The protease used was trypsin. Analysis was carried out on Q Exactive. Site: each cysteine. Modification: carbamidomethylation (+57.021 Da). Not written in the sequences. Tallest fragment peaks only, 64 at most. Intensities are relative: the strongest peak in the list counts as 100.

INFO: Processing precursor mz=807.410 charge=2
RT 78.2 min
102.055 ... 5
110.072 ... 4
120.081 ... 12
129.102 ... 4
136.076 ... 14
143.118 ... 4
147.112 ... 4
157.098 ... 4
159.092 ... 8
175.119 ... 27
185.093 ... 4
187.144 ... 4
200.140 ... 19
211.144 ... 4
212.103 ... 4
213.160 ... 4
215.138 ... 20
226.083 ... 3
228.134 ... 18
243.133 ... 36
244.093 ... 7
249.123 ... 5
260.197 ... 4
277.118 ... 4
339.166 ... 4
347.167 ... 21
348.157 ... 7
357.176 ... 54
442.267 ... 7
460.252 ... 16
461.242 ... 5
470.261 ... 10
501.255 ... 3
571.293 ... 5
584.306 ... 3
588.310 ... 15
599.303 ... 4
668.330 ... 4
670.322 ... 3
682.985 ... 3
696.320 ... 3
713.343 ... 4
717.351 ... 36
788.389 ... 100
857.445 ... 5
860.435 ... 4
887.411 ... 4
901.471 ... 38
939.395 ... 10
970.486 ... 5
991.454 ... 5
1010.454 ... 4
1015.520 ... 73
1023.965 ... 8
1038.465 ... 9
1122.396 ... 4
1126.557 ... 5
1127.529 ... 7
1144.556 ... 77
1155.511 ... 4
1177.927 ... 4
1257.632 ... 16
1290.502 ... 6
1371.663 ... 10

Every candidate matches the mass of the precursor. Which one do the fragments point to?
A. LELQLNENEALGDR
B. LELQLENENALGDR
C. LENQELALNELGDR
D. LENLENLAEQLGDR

D: LENLENLAEQLGDR. b and y ions matched: 5 for A, 5 for B, 7 for C and 15 for D.

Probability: 0.99
Peak labels: 102.055 is immonium E | 175.119 is y1 | 200.140 is int(NL-CO) | 215.138 is a2 | 226.083 is int(EN-H2O) | 228.134 is int(NL) | 243.133 is b2 | 244.093 is int(EN) | 339.166 is b3-H2O | 347.167 is y3 | 357.176 is b3 | 442.267 is a4 | 460.252 is y4 | 470.261 is b4 | 588.310 is y5 | 599.303 is b5 | 696.320 is b6-NH3 | 713.343 is b6 | 717.351 is y6 | 788.389 is y7 | 901.471 is y8 | 1015.520 is y9 | 1126.557 is y10-H2O | 1127.529 is y10-NH3 | 1144.556 is y10 | 1257.632 is y11